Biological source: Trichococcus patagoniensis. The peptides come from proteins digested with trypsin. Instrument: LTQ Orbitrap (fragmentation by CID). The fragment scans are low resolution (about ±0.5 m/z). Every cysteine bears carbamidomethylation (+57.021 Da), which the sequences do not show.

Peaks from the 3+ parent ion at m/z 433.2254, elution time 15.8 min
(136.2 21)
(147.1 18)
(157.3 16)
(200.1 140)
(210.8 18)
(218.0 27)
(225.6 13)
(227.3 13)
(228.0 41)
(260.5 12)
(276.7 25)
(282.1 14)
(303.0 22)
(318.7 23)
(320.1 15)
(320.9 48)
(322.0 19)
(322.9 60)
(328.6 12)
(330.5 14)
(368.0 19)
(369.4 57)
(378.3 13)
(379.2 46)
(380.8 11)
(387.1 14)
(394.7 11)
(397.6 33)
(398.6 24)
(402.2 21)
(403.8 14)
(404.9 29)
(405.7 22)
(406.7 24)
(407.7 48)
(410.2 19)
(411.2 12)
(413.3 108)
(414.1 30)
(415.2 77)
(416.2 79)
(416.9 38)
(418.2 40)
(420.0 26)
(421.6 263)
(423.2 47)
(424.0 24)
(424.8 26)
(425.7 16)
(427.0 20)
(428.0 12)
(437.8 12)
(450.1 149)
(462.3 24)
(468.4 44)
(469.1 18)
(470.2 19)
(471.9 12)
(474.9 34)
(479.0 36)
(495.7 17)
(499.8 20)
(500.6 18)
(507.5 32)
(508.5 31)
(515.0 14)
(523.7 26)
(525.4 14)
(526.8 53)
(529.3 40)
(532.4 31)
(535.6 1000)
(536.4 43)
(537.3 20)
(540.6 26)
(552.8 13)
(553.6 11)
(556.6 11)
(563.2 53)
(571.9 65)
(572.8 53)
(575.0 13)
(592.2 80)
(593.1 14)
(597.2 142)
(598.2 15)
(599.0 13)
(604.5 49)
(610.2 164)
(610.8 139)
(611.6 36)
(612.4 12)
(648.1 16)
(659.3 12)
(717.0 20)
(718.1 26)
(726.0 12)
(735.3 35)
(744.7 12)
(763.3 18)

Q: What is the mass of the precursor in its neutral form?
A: 1296.654 Da, calculated as (m/z − 1.00728) × 3.

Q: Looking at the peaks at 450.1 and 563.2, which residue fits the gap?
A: A gap of 113.1 fits leucine or isoleucine (L/I), residue mass 113.1.

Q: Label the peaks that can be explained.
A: y3+ at 450.1, y4+ at 563.2, y8++ at 535.6, y9++ at 592.2, b2+ at 228.0, b6+ at 735.3, a2+ at 200.1

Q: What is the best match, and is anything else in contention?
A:
* NIDKTYIQM[Oxidation]R (0.99)